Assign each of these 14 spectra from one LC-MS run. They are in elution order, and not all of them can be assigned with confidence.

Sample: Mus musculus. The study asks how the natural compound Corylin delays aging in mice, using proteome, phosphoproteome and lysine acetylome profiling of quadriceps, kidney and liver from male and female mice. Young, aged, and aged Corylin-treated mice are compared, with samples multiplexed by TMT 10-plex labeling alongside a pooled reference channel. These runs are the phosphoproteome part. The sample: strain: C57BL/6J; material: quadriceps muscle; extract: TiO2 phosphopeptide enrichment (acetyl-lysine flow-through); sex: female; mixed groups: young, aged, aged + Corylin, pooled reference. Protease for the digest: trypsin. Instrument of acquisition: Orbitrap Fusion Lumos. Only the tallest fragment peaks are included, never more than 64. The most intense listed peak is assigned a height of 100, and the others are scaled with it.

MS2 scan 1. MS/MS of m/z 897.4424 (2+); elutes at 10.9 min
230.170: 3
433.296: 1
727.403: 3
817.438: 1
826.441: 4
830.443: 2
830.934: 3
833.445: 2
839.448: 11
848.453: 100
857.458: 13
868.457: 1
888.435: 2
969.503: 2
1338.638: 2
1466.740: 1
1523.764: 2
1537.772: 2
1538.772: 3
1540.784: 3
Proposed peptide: [TMT6plex]-NRTGS[Phospho]TSSSSSGK[TMT6plex]
Probability correct: 60%
Next best: [TMT6plex]-NRT[Phospho]GSTSSSSSGK[TMT6plex] - 30%
Ions assigned, taking the likeliest candidate: 433.30: y2 | 868.46: y7 | 969.50: y8 | 727.40: b5-H3PO4 | 848.45: prec-H3PO4^2+ | 888.44: prec-H2O^2+ | 230.17: tag ion

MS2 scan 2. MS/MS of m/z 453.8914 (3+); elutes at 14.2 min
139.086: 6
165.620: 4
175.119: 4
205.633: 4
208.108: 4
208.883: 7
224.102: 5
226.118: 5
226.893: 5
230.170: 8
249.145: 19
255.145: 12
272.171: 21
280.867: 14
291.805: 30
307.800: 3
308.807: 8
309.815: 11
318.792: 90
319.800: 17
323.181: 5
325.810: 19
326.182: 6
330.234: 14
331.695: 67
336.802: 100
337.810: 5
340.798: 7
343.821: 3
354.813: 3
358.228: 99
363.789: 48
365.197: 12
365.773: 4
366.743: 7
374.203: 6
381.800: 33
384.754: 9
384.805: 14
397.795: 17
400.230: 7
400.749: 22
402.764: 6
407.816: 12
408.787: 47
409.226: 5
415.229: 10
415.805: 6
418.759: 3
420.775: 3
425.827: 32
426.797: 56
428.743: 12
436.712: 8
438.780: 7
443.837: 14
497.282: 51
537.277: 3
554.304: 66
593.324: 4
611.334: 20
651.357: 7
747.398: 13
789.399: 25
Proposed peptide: [TMT6plex]-QPSS[Phospho]PGPQPR
Probability correct: 60%
Next best: [TMT6plex]-QPS[Phospho]SPGPQPR - 40%
Ions assigned, taking the likeliest candidate: 175.12: y1 | 272.17: y2 | 400.23: y3 | 497.28: y4 | 249.15: y4^2+ | 554.30: y5 | 651.36: y6 | 326.18: y6^2+ | 358.23: b1 | 255.15: y2-NH3 | 537.28: y5-NH3 | 611.33: b4-H3PO4 | 330.23: a1 | 230.17: tag ion

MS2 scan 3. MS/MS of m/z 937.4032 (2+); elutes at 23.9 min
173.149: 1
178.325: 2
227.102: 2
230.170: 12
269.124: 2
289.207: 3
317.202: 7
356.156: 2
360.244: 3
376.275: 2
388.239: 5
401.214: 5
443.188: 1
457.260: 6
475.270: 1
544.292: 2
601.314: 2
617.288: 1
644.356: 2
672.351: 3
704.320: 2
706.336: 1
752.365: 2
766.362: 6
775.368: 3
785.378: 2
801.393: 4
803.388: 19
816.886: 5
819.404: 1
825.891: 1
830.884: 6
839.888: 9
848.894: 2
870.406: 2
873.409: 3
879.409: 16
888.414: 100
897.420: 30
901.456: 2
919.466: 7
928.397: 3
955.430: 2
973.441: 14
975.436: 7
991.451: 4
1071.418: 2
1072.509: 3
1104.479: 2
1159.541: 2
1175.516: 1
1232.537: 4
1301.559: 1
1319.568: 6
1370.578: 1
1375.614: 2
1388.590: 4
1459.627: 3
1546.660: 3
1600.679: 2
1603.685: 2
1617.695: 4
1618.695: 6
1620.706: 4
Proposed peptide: [TMT6plex]-SAS[Phospho]SGAEGDVSSEREP
Probability correct: 65%
Next best: [TMT6plex]-SASS[Phospho]GAEGDVSSEREP - 30%
Ions assigned, taking the likeliest candidate: 401.21: y3 | 617.29: y5 | 704.32: y6 | 803.39: y7 | 975.44: y9 | 1104.48: y10 | 1175.52: y11 | 1232.54: y12 | 1319.57: y13 | 317.20: b1 | 388.24: b2 | 1071.42: b9 | 227.10: y2-H2O | 785.38: y7-H2O | 1301.56: y13-H2O | 1388.59: y14-H3PO4 | 1459.63: y15-H3PO4 | 457.26: b3-H3PO4 | 544.29: b4-H3PO4 | 601.31: b5-H3PO4 | 672.35: b6-H3PO4 | 801.39: b7-H3PO4 | 973.44: b9-H3PO4 | 1072.51: b10-H3PO4 | 1159.54: b11-H3PO4 | 1375.61: b13-H3PO4 | 766.36: b14-H3PO4^2+ | 830.88: b15-H3PO4^2+ | 289.21: a1 | 360.24: a2 | 888.41: prec-H3PO4^2+ | 928.40: prec-H2O^2+ | 230.17: tag ion

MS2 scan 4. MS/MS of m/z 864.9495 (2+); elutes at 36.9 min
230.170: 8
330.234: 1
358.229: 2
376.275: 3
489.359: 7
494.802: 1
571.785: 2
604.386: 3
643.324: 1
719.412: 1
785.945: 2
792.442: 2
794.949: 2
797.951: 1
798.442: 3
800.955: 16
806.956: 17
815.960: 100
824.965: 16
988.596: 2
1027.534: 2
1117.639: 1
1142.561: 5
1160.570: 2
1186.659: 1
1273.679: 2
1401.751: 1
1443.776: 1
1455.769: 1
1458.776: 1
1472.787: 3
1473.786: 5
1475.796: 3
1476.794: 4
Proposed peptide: [TMT6plex]-QSS[Phospho]EIRDDIK[TMT6plex]
Probability correct: 50%
Next best: [TMT6plex]-QS[Phospho]SEIRDDIK[TMT6plex] - 45%
Ions assigned, taking the likeliest candidate: 376.28: y1 | 489.36: y2 | 604.39: y3 | 719.41: y4 | 988.60: y6 | 494.80: y6^2+ | 1117.64: y7 | 358.23: b1 | 1186.66: y8-H3PO4 | 643.32: b4-H3PO4 | 1027.53: b7-H3PO4 | 1142.56: b8-H3PO4 | 571.79: b8-H3PO4^2+ | 330.23: a1 | 815.96: prec-H3PO4^2+ | 230.17: tag ion

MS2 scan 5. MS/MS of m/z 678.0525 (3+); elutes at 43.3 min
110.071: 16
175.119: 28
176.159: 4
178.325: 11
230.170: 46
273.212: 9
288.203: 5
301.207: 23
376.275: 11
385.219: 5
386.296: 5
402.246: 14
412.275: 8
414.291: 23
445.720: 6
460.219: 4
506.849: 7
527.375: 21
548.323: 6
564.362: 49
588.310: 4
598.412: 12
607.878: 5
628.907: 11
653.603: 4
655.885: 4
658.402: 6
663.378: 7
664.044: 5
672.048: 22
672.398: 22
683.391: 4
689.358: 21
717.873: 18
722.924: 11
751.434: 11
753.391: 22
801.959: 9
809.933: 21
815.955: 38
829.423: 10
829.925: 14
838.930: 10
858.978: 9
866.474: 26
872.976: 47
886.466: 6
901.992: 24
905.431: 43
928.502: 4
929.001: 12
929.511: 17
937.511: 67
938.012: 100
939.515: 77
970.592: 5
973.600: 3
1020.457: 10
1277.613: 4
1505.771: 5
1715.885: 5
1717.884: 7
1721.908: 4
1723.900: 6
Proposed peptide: [TMT6plex]-ALLAGK[TMT6plex]DSETGENIR
Probability correct: 99%
Theoretical neutral mass: 2031.1366 Da
Matched intensity: 55%
Ions assigned: 175.12: y1 | 288.20: y2 | 402.25: y3 | 588.31: y5 | 689.36: y6 | 905.43: y8 | 1020.46: y9 | 717.87: y11^2+ | 1505.77: y12 | 753.39: y12^2+ | 809.93: y13^2+ | 866.47: y14^2+ | 301.21: b1 | 414.29: b2 | 527.38: b3 | 598.41: b4 | 506.85: b6^2+ | 564.36: b7^2+ | 607.88: b8^2+ | 672.40: b9^2+ | 722.92: b10^2+ | 751.43: b11^2+ | 815.96: b12^2+ | 872.98: b13^2+ | 929.51: b14^2+ | 385.22: y3-NH3 | 273.21: a1 | 386.30: a2 | 672.05: prec-H2O^3+ | 230.17: tag ion

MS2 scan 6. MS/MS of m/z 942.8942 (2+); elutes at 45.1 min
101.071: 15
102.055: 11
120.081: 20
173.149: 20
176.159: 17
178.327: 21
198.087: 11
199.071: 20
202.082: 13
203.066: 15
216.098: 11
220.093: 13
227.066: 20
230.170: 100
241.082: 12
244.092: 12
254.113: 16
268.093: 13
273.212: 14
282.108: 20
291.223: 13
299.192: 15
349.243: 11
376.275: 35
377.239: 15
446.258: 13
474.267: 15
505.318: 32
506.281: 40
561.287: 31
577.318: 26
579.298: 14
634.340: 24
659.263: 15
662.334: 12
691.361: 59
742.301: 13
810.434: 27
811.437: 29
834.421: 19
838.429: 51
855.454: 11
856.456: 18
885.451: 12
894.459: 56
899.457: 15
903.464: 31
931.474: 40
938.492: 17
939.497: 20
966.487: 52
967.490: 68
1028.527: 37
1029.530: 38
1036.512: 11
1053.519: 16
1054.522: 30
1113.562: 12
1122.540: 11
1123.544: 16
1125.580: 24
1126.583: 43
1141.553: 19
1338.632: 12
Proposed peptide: [TMT6plex]-FEAGGFQSSQS[Phospho]TENS
Probability correct: 60%
Next best: [TMT6plex]-FEAGGFQSSQST[Phospho]ENS - 20%; [TMT6plex]-FEAGGFQSS[Phospho]QSTENS - 15%
Ions assigned, taking the likeliest candidate: 220.09: y2 | 377.24: b1 | 506.28: b2 | 577.32: b3 | 634.34: b4 | 691.36: b5 | 838.43: b6 | 966.49: b7 | 1053.52: b8 | 202.08: y2-H2O | 203.07: y2-NH3 | 1122.54: b9-H2O | 349.24: a1 | 810.43: a6 | 938.49: a7 | 101.07: immonium Q | 102.06: immonium E | 120.08: immonium F | 230.17: tag ion

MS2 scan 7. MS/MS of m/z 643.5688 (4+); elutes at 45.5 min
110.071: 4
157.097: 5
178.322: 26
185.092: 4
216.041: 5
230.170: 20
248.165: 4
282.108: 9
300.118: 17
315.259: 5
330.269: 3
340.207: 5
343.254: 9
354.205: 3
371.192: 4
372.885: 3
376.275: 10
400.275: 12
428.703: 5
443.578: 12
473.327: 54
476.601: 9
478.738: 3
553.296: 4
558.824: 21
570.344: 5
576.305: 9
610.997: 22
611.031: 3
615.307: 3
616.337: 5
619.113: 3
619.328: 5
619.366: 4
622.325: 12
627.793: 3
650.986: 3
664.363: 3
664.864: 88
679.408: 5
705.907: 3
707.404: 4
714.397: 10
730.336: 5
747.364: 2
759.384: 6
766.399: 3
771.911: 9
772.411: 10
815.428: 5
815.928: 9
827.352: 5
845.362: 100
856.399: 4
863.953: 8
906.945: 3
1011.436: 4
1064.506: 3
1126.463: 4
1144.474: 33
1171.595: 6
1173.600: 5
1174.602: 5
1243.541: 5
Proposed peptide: [TMT6plex]-IGY[Phospho]SDPSDVPDK[TMT6plex]HC[Methylthio]PK[TMT6plex]
Probability correct: 99%
Theoretical neutral mass: 2570.2519 Da
Matched intensity: 80%
Ions assigned: 376.28: y1 | 473.33: y2 | 622.33: y3 | 759.38: y4 | 558.82: y5^2+ | 372.89: y5^3+ | 616.34: y6^2+ | 664.86: y7^2+ | 443.58: y7^3+ | 714.40: y8^2+ | 476.60: y8^3+ | 771.91: y9^2+ | 815.43: y10^2+ | 863.95: y11^2+ | 576.31: y11^3+ | 343.25: b1 | 400.28: b2 | 730.34: b4 | 845.36: b5 | 1144.47: b8 | 1243.54: b9 | 906.95: b12^2+ | 827.35: b5-H2O | 1011.44: b7-H2O | 1126.46: b8-H2O | 315.26: a1 | 615.31: a3 | 157.10: internal PS-CO | 185.09: internal PS | 282.11: internal SDP-H2O | 300.12: internal SDP | 570.34: internal PDK[TMT6plex] | 707.40: internal PDK[TMT6plex]H | 856.40: internal PDK[TMT6plex]HC[Methylthio] | 110.07: immonium H | 216.04: immonium Y(ph) | 230.17: tag ion | 772.41: y9^2+ iso1 | 815.93: y10^2+ iso1

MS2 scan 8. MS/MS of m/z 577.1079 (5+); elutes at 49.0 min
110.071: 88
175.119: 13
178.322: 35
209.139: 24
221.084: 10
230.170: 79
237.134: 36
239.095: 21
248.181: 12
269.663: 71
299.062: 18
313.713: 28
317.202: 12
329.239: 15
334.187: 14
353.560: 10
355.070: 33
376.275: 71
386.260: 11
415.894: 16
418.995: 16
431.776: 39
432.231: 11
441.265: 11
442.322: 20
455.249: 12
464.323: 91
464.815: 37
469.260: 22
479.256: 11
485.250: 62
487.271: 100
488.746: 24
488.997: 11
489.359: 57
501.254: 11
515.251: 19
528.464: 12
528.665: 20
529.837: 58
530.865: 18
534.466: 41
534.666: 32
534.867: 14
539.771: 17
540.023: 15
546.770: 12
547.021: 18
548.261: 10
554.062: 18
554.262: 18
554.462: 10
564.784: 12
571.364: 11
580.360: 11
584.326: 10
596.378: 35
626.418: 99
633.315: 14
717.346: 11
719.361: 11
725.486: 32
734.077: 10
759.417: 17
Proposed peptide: [TMT6plex]-SST[Phospho]PPLHVHVDENTPVHVHIK[TMT6plex]
Probability correct: 70%
Next best: [TMT6plex]-SS[Phospho]TPPLHVHVDENTPVHVHIK[TMT6plex] - 30%
Ions assigned, taking the likeliest candidate: 376.28: y1 | 489.36: y2 | 626.42: y3 | 313.71: y3^2+ | 725.49: y4 | 431.78: y5^2+ | 529.84: y7^2+ | 353.56: y7^3+ | 580.36: y8^2+ | 759.42: y11^2+ | 734.08: y17^3+ | 317.20: b1 | 515.25: b7^2+ | 564.78: b8^2+ | 633.32: b9^2+ | 487.27: b3-H3PO4 | 584.33: b4-H3PO4 | 334.19: internal PVH | 110.07: immonium H | 230.17: tag ion

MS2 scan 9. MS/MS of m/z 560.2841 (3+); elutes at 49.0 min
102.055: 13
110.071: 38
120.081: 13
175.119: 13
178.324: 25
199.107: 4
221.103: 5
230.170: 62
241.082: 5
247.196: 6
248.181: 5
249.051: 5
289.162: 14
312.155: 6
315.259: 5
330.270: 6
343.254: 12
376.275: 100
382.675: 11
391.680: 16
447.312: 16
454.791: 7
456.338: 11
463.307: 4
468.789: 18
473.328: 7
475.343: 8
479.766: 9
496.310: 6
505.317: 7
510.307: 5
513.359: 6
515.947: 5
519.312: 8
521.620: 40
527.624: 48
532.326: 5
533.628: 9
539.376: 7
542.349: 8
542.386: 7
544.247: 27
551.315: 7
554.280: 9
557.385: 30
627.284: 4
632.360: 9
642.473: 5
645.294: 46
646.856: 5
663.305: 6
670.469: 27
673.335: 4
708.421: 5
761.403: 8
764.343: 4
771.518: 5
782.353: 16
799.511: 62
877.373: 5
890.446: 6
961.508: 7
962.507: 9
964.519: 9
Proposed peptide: [TMT6plex]-LLTLEHTGS[Phospho]ENR
Probability correct: 95%
Theoretical neutral mass: 1677.8290 Da
Matched intensity: 55%
Ions assigned: 175.12: y1 | 289.16: y2 | 343.25: b1 | 456.34: b2 | 557.39: b3 | 670.47: b4 | 799.51: b5 | 468.79: b6^2+ | 519.31: b7^2+ | 544.25: y5-H3PO4 | 645.29: y6-H3PO4 | 782.35: y7-H3PO4 | 391.68: y7-H3PO4^2+ | 539.38: b3-H2O | 510.31: b7-H2O^2+ | 646.86: b10-H3PO4^2+ | 315.26: a1 | 642.47: a4 | 771.52: a5 | 527.62: prec-H3PO4^3+ | 554.28: prec-H2O^3+ | 102.06: immonium E | 110.07: immonium H | 230.17: tag ion

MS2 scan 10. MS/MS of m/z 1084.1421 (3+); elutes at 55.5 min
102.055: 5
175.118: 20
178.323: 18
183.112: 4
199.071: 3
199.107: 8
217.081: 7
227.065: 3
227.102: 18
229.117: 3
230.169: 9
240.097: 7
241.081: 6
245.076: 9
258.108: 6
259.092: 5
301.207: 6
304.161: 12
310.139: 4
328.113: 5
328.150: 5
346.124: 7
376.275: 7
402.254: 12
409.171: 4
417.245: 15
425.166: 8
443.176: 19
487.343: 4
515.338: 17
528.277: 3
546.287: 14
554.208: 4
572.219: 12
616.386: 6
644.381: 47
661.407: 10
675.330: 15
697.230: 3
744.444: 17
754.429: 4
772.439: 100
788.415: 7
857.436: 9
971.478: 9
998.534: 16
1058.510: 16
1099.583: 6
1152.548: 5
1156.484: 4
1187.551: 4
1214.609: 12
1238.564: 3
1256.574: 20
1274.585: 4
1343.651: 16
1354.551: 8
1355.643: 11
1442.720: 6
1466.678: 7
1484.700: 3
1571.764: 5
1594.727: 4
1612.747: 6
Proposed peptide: [TMT6plex]-ATLEQPETDEVEQVS[Phospho]ESNS[Phospho]IEELER
Probability correct: 98%
Theoretical neutral mass: 3249.4054 Da
Matched intensity: 82%
Ions assigned: 175.12: y1 | 304.16: y2 | 417.25: y3 | 546.29: y4 | 675.33: y5 | 788.42: y6 | 1156.48: y9 | 301.21: b1 | 402.25: b2 | 515.34: b3 | 644.38: b4 | 772.44: b5 | 998.53: b7 | 1099.58: b8 | 1214.61: b9 | 1343.65: b10 | 1442.72: b11 | 1571.76: b12 | 528.28: y4-H2O | 857.44: y7-H3PO4 | 971.48: y8-H3PO4 | 1058.51: y9-H3PO4 | 1187.55: y10-H3PO4 | 1354.55: y11-H3PO4 | 754.43: b5-H2O | 487.34: a3 | 616.39: a4 | 744.44: a5 | 199.07: internal TD-H2O | 199.11: internal PE-CO | 217.08: internal TD | 227.07: internal DE-H2O | 227.10: internal PE | 229.12: internal EV | 240.10: internal EQ-H2O | 241.08: internal EE-H2O | 245.08: internal DE | 258.11: internal EQ | 259.09: internal EE | 310.14: internal PET-H2O | 328.11: internal ETD-H2O | 328.15: internal PET | 346.12: internal ETD | 443.18: internal PETD | 572.22: internal PETDE | 102.06: immonium E | 230.17: tag ion

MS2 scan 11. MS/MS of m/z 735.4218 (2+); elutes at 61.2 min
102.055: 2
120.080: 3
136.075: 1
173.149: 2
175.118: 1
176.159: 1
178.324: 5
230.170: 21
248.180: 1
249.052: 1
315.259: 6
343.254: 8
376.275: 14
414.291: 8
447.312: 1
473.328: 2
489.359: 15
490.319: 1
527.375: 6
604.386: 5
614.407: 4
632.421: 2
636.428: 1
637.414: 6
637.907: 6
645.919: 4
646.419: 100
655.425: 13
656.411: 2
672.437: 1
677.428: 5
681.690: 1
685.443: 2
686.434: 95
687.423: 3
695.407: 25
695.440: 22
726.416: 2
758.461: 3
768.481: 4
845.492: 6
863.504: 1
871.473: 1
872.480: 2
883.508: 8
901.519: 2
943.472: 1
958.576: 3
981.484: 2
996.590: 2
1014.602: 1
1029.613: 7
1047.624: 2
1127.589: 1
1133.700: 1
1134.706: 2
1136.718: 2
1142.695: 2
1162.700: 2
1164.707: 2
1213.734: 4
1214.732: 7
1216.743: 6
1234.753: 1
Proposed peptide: [TMT6plex]-IALSAT[Phospho]DLK[TMT6plex]
Probability correct: 99%
Theoretical neutral mass: 1468.8308 Da
Matched intensity: 48%
Ions assigned: 376.28: y1 | 489.36: y2 | 604.39: y3 | 943.47: y6 | 1127.59: y8 | 343.25: b1 | 414.29: b2 | 527.38: b3 | 614.41: b4 | 685.44: b5 | 981.48: b7 | 687.42: y4-H3PO4 | 758.46: y5-H3PO4 | 845.49: y6-H3PO4 | 958.58: y7-H3PO4 | 1029.61: y8-H3PO4 | 768.48: b6-H3PO4 | 883.51: b7-H3PO4 | 996.59: b8-H3PO4 | 315.26: a1 | 686.43: prec-H3PO4^2+ | 726.42: prec-H2O^2+ | 230.17: tag ion

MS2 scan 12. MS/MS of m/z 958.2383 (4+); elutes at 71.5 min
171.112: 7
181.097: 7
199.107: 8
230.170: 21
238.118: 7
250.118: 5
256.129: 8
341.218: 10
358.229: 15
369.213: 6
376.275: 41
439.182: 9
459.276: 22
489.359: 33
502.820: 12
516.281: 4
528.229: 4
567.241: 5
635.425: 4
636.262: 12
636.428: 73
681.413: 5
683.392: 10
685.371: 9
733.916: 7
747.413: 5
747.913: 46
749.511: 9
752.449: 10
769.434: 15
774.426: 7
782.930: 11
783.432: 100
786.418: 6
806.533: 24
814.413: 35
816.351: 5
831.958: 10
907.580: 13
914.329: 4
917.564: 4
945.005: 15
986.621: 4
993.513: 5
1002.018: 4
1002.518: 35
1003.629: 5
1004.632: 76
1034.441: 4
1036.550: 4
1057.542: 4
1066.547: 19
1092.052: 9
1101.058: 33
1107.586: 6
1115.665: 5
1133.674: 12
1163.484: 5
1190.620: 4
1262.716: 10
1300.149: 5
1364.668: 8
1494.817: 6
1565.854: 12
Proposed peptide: [TMT6plex]-QTPEEPPK[TMT6plex]EAPPEDQS[Phospho]PTAEEPTGIFLK[TMT6plex]
Probability correct: 98%
Theoretical neutral mass: 3828.9319 Da
Matched intensity: 87%
Ions assigned: 376.28: y1 | 489.36: y2 | 636.43: y3 | 749.51: y4 | 806.53: y5 | 907.58: y6 | 1004.63: y7 | 502.82: y7^2+ | 1133.67: y8 | 1262.72: y9 | 358.23: b1 | 459.28: b2 | 685.37: b4 | 814.41: b5 | 683.39: b8^2+ | 1494.82: b9 | 747.91: b9^2+ | 1565.85: b10 | 783.43: b10^2+ | 831.96: b11^2+ | 945.01: b13^2+ | 1002.52: b14^2+ | 1066.55: b15^2+ | 986.62: y7-H2O | 1115.67: y8-H2O | 774.43: b10-H2O^2+ | 993.51: b14-H2O^2+ | 1057.54: b15-H2O^2+ | 1101.06: b16-H3PO4^2+ | 1300.15: b20-H3PO4^2+ | 1364.67: b21-H3PO4^2+ | 786.42: a5 | 171.11: internal GI | 181.10: internal TP-H2O | 199.11: internal TP | 238.12: internal PTG-H2O | 256.13: internal PTG | 369.21: internal PTGI | 439.18: internal PPED | 516.28: internal PTGIF | 528.23: internal PTAEE | 567.24: internal PPEDQ | 681.41: internal EPPK[TMT6plex] | 752.45: internal PPK[TMT6plex]EA | 230.17: tag ion

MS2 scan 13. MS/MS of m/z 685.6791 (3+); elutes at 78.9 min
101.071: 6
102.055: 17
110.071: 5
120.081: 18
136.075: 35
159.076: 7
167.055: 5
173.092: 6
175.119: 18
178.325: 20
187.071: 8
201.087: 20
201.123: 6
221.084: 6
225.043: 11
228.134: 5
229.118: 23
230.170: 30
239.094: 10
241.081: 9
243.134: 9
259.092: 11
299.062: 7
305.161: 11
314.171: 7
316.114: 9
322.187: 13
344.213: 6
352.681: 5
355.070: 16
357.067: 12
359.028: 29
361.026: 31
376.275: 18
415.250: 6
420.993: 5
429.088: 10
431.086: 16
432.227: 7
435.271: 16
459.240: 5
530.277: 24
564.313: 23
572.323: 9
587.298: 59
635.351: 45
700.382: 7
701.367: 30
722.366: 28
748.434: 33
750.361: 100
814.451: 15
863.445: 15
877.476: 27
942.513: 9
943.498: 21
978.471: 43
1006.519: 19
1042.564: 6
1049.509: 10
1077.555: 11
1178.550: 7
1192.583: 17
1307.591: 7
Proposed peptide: [TMT6plex]-NADGYIDAEELAEIFR
Probability correct: 99%
Theoretical neutral mass: 2054.0159 Da
Matched intensity: 70%
Ions assigned: 175.12: y1 | 322.19: y2 | 435.27: y3 | 564.31: y4 | 635.35: y5 | 748.43: y6 | 877.48: y7 | 1006.52: y8 | 1077.56: y9 | 1192.58: y10 | 344.21: b1 | 415.25: b2 | 530.28: b3 | 587.30: b4 | 750.36: b5 | 863.45: b6 | 978.47: b7 | 1049.51: b8 | 1178.55: b9 | 1307.59: b10 | 305.16: y2-NH3 | 722.37: a5 | 159.08: internal AD-CO | 173.09: internal AE-CO | 187.07: internal AD | 201.09: internal AE | 201.12: internal ID-CO | 229.12: internal ID | 241.08: internal EE-H2O | 243.13: internal EL | 259.09: internal EE | 314.17: internal ELA | 316.11: internal DAE | 102.06: immonium E | 120.08: immonium F | 136.08: immonium Y | 230.17: tag ion

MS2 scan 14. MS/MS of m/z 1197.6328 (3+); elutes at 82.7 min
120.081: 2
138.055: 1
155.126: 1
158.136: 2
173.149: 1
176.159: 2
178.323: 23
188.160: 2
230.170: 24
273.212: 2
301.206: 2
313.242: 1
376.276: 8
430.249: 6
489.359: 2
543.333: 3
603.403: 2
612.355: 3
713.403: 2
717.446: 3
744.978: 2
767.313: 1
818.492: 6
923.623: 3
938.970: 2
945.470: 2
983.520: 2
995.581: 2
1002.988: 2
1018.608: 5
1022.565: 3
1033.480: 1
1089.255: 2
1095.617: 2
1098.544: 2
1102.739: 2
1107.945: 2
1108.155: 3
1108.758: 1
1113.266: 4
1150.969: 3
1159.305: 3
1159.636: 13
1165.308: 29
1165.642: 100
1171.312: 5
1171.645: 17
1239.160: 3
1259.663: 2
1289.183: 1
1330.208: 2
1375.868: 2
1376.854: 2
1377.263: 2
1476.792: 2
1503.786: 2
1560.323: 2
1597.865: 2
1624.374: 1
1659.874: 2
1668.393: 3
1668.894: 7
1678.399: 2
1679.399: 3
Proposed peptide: [TMT6plex]-AELS[Phospho]EGK[TMT6plex]C[Methylthio]AELEEELK[TMT6plex]TVTNNLK[TMT6plex]
Probability correct: 90%
Theoretical neutral mass: 3589.8796 Da
Matched intensity: 21%
Ions assigned: 376.28: y1 | 489.36: y2 | 603.40: y3 | 717.45: y4 | 818.49: y5 | 1018.61: y7 | 1375.87: y8 | 744.98: y9^2+ | 301.21: b1 | 430.25: b2 | 543.33: b3 | 612.36: b4-H3PO4 | 1002.99: b14-H3PO4^2+ | 273.21: a1 | 230.17: tag ion